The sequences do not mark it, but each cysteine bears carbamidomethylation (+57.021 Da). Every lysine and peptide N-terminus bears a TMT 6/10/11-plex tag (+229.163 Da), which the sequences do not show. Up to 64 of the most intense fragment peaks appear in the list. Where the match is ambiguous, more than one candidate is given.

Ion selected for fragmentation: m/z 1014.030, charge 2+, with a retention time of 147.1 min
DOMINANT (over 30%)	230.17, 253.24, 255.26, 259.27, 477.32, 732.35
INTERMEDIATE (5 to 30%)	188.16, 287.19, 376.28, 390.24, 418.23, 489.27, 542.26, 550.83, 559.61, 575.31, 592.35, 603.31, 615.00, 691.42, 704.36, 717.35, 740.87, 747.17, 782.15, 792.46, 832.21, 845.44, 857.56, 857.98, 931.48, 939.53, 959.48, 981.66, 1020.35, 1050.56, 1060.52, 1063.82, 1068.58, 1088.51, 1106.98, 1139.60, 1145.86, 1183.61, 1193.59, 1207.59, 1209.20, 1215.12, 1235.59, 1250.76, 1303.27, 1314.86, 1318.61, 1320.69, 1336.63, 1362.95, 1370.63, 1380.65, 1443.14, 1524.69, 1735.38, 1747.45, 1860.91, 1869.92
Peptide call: GMANELNEFTVDTK
Confidence: 99%
PTMs: only the fixed ones
Theoretical neutral mass: 2026.0447 Da
Taxon: Mytilus galloprovincialis
Neutral mass: 2026.045 Da
Order not fixed by the main ion series: none
Marked peaks:
| m/z | ion |
|---|---|
| 732.35 | b5+ |
| 477.32 | y2+ |
| 230.17 | cleaved tag |
| 603.31 | b4+ |
| 1235.59 | b9+ |
| 1088.51 | b8+ |
| 704.36 | y10-NH3++ |
| 845.44 | b6+ |
| 959.48 | b7+ |
| 592.35 | y3+ |
| 418.23 | b2+ |
| 939.53 | y6+ |
| 287.19 | b1+ |
| 390.24 | a2+ |
| 1060.52 | a8+ |
| 1068.58 | y7+ |
| 792.46 | y5+ |
| 376.28 | y1+ |
| 1336.63 | b10+ |
| 575.31 | a4+ |
| 489.27 | b3+ |
| 1207.59 | a9+ |
| 1318.61 | b10-H2O+ |
| 1050.56 | y7-H2O+ |
| 691.42 | y4+ |

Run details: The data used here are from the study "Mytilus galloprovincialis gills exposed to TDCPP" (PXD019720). Organism(s): Mytilus galloprovincialis. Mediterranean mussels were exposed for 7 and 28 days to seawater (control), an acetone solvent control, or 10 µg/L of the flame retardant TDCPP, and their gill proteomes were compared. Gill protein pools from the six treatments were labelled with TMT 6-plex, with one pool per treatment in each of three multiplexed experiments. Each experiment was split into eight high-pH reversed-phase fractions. Sample details: run type: fraction series; material: gills; mixed conditions: control, solvent control (acetone) and TDCPP 10 µg/L at 7 and 28 days; extract: high pH reversed-phase peptide fraction; fraction: fraction 4. Peptides were produced with trypsin as the protease. Mass spectrometer: LTQ Orbitrap Elite.